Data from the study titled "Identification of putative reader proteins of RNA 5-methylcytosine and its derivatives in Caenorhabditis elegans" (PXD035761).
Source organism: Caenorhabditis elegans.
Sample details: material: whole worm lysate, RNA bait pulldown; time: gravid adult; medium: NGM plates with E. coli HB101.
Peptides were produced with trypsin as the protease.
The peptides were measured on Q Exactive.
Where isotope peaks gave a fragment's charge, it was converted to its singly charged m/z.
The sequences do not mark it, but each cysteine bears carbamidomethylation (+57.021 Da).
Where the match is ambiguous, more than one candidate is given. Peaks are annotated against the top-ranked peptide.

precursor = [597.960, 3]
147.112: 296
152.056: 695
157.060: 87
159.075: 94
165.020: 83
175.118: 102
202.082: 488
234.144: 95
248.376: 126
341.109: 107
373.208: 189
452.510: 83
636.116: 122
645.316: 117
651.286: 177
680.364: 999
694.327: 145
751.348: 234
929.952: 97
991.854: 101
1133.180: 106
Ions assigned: 147.112 y1, 234.144 y2, 680.364 y6, 645.316 y11(2+), 202.082 b2
Sequence: SNSTLHTSHFPVSYSK
How sure: 90%
Modifications: none
Measured neutral mass: 1790.858 Da
Order not shown by the fragments: S1-N2, S3-L5, H6-F10, P11-Y14